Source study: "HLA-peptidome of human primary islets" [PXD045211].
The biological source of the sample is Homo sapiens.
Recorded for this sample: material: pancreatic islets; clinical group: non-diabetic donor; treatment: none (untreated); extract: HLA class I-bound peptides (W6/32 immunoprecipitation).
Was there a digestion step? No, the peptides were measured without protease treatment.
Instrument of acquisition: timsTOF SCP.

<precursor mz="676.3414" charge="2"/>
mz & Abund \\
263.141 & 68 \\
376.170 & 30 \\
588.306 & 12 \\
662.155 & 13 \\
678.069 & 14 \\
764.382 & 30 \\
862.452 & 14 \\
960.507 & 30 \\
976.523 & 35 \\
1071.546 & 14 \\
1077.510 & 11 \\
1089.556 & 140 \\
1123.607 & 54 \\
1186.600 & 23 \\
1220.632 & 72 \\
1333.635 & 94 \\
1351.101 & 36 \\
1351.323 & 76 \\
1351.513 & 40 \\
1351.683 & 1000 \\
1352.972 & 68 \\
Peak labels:
y2 +PF: 263.141
y5 +PVE: 588.306
y8 +PKY: 976.523
y9 +F: 1123.607
y10 +P: 1220.632
b3 +MPF: 376.170
b6 +PKY: 764.382
b8 +PV: 960.507
b9 +E: 1089.556
b10 +P: 1186.600
y7-17: 862.452
b9-18: 1071.546
prec: 1351.683
Rank 1: MPFPKYPVEPF
Confidence: almost certain, 99%
Matched intensity: 81%
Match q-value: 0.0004
Source protein: Beta-casein (CSN2, P02666)
Location: 124-134
Observed mass: 1350.668 Da
Order not shown by the fragments: P4-Y6, P7-V8